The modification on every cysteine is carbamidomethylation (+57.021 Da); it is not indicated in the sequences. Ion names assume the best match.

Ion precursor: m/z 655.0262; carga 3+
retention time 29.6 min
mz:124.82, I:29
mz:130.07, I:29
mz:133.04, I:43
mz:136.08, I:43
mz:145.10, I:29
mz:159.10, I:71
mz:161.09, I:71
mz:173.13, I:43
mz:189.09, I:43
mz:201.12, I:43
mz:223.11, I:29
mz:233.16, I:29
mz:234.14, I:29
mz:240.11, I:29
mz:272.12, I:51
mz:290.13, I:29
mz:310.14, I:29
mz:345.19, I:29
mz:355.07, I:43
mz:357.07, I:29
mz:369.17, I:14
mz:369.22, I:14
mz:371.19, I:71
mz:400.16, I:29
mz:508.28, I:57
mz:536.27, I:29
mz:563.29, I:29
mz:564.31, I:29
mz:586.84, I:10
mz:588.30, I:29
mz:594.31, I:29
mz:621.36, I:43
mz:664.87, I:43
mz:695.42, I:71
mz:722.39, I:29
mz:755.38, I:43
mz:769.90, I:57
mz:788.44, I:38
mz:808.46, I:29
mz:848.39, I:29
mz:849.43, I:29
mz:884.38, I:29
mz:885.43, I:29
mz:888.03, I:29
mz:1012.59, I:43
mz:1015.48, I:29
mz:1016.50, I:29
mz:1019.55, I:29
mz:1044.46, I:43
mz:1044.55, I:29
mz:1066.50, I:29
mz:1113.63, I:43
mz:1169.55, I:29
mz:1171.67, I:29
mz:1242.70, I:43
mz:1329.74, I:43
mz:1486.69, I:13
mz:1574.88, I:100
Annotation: {"y6": 695.42, "y9": 1012.59, "y10": 1113.63, "y12^2": 621.36, "y13^2": 664.87, "y15": 1574.88, "b2": 189.09, "b3": 290.13, "b5": 536.27, "b7": 722.39, "b3-H2O": 272.12, "b4-H2O": 371.19, "a2": 161.09}
Possible peptides:
  STTVFVSGATGFIAQHVIK: very strong, 99%
Calculated mass: 1962.0575 Da
Share of listed intensity explained: 31%
Backbone bonds with an ion: 9 of 18
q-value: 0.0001
Measured neutral mass: 1962.057 Da
Residues whose order the peaks leave open: S1-T2, G8-A9, G11-I13, A14-K19

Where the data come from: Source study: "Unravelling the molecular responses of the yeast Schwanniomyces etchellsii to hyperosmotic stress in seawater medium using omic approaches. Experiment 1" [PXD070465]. Sample details: organism: Schwanniomyces etchellsii; strain: CECT 11406; material: yeast cells. Digest: trypsin. Instrument of acquisition: TripleTOF 6600+.